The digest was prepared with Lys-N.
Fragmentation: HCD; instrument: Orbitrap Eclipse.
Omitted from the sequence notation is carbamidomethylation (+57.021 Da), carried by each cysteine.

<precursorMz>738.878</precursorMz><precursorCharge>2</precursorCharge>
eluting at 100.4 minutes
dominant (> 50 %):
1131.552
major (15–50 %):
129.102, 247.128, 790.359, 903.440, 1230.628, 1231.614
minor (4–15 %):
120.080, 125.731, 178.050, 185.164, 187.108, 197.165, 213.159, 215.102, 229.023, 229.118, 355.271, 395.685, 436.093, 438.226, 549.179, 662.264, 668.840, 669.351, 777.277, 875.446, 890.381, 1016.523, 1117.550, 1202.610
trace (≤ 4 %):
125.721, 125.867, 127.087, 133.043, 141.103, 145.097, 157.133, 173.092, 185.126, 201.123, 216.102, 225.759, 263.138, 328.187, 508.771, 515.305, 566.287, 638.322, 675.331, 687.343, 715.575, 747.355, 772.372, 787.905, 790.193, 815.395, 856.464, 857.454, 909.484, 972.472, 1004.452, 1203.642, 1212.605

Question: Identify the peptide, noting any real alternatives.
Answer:
  KLICCDILDVLD (99%)

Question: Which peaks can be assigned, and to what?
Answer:
- 247.128: y2
- 355.271: b3
- 515.305: b4
- 675.331: b5
- 790.359: b6
- 395.685: b6^2+
- 903.440: b7
- 1016.523: b8
- 508.771: b8^2+
- 1131.552: b9
- 566.287: b9^2+
- 1230.628: b10
- 229.118: y2-H2O
- 328.187: y3-H2O
- 1212.605: b10-H2O
- 875.446: a7
- 185.164: VL-CO internal
- 187.108: DV-CO internal
- 213.159: VL internal
- 215.102: DV internal
- 436.093: CCD internal
- 549.179: ICCD internal
- 133.043: immonium C(cam)